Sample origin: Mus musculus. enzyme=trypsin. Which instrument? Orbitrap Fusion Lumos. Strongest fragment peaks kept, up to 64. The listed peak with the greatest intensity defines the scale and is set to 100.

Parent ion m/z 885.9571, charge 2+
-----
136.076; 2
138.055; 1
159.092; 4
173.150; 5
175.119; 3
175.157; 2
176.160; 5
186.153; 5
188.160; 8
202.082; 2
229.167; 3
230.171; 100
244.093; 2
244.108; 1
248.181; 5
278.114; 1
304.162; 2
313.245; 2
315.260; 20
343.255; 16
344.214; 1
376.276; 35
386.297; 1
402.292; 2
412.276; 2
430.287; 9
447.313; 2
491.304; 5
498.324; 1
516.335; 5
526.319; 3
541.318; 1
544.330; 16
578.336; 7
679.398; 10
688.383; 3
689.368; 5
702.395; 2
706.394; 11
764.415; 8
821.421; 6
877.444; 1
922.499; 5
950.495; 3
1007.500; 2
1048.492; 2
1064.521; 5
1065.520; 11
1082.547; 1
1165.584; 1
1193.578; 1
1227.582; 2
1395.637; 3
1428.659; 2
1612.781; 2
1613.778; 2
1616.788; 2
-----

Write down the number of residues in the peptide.
Peptide length = 11 residues.

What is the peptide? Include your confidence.
1) (+229.16)-ISNYGWDQSDK(+229.16), 99%

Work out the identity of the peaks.
136.076,Imm-Y
159.092,Imm-W
202.082,SN internal
230.171,cleaved tag
244.093,DQ internal
244.108,GW internal
278.114,NY internal
315.260,a1
343.255,b1
376.276,y1
402.292,a2
412.276,b2-H2O
430.287,b2
491.304,y2
516.335,a3
526.319,b3-H2O
544.330,b3
578.336,y3
688.383,y4-H2O
689.368,y4-NH3
706.394,y4
764.415,b5
821.421,y5
877.444,p-NH3^2+
922.499,a6
950.495,b6
1007.500,y6
1048.492,b7-NH3
1064.521,y7
1065.520,b7
1165.584,a8
1193.578,b8
1227.582,y8
1395.637,b10
1428.659,y10

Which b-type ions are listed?
b1, b2, b3, b5, b6, b7, b8 and b10.

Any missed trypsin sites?
None were missed.

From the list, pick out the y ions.
y1, y2, y3, y4, y5, y6, y7, y8 and y10.